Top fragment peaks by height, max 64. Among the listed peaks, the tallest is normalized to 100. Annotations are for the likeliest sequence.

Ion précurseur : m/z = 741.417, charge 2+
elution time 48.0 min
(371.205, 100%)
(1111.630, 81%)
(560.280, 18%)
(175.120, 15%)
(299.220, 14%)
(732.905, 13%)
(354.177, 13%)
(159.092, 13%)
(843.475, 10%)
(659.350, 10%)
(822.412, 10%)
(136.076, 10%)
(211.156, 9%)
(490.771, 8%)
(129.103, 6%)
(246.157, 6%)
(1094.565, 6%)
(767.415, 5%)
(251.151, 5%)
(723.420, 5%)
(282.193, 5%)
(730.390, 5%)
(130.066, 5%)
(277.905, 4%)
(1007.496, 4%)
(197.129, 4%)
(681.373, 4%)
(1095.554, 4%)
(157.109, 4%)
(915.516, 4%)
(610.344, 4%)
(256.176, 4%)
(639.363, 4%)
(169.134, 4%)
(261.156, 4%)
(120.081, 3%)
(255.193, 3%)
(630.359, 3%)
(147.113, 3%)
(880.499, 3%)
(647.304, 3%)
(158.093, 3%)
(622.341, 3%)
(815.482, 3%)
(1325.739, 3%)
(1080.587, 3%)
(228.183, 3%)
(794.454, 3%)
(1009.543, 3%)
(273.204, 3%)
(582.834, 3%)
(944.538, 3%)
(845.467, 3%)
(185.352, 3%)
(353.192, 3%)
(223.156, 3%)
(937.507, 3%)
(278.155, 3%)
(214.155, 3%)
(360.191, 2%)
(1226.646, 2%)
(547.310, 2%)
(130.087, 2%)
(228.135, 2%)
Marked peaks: 136.076 = imm(Y), 157.109 = y1-H2O, 158.093 = y1-NH3, 169.134 = internal PV-CO, 175.120 = y1, 197.129 = internal PV, 223.156 = internal IH-CO, 228.183 = a2, 251.151 = internal IH, 256.176 = b2, 353.192 = b3-H2O, 354.177 = b3-NH3, 360.191 = internal PVY, 371.205 = b3, 490.771 = b8 2+, 547.310 = b9 2+, 582.834 = b10 2+, 622.341 = y5-NH3, 639.363 = y5, 723.420 = internal PVYIHL, 730.390 = b6, 732.905 = prec-NH3 2+, 815.482 = a7, 843.475 = b7, 915.516 = y7, 1111.630 = y9, 1226.646 = y10, 1325.739 = y11
Best hit: RVDPVYIHLAE(+14.02)R (confidence 90%)
Modified residues: methylation on E11 | Formula: C67H108N20O18 | Calculated mass: 1480.8150 Da | Share of listed intensity explained: 64% | Bonds covered: 10 of 11 | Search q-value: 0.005 | Observed mass: 1480.819 Da | Order taken from the database: P4-V5

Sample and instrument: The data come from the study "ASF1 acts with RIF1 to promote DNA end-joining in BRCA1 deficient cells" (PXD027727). The biological material was derived from Homo sapiens. Recorded for this sample: strain: HEK293T; material: cells; genotype: SFB tag knock-in at endogenous RIF1 N-terminus; treatment: bait: SFB-RIF1; extract: soluble fraction, tandem affinity purification. Digestion: trypsin. Setup: Q Exactive HF, HCD.